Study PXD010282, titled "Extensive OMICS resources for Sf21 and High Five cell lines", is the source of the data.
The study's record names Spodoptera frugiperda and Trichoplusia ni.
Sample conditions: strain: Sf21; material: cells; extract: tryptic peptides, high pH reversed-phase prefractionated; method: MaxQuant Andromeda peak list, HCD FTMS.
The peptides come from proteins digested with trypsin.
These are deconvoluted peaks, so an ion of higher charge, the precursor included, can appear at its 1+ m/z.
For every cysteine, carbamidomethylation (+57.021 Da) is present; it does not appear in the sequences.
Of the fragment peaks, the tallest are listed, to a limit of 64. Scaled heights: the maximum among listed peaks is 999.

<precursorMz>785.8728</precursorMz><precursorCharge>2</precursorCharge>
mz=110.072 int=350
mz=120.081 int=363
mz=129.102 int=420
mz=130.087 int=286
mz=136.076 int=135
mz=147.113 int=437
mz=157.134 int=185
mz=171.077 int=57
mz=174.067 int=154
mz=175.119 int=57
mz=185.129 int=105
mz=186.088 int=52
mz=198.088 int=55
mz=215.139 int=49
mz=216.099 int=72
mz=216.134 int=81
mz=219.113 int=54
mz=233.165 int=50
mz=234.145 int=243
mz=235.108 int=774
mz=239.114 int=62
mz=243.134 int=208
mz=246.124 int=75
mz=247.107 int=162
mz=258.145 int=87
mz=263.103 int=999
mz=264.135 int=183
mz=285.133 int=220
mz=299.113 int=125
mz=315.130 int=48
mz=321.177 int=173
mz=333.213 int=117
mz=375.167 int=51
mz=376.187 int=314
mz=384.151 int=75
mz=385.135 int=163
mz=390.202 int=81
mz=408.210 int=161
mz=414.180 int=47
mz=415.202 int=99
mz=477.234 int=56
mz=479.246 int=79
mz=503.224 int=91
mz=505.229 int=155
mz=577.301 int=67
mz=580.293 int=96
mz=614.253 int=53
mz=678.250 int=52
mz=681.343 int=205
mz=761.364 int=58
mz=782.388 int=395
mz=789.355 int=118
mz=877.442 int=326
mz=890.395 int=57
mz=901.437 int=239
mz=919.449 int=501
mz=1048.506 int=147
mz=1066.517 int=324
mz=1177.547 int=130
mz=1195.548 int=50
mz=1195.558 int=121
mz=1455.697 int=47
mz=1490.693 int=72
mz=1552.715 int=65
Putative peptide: DFLEFHTTTASSSK
Certainty: very strong, 99%
Formula: C69H103N17O25 | Backbone bonds with an ion: 12 of 13 | Precursor neutral mass: 1569.731 Da
Annotated peaks:
- 110.07: Imm-H
- 120.08: Imm-F
- 129.10: y(1)-H2O
- 130.09: y(1)-NH3
- 147.11: y(1)
- 215.14: internal-LE-CO
- 216.13: y(2)-H2O
- 234.15: y(2)
- 235.11: a(2)
- 239.11: internal-HT
- 243.13: internal-LE
- 263.10: b(2)
- 285.13: internal-FH
- 321.18: y(3)
- 376.19: b(3)
- 390.20: y(4)-H2O
- 408.21: y(4)
- 414.18: internal-EFH
- 477.23: a(4)
- 479.25: y(5)
- 505.23: b(4)
- 580.29: y(6)
- 681.34: y(7)
- 761.36: a(6)
- 782.39: y(8)
- 789.36: b(6)
- 901.44: y(9)-H2O
- 919.45: y(9)
- 1048.51: y(10)-H2O
- 1066.52: y(10)
- 1177.55: y(11)-H2O
- 1195.56: y(11)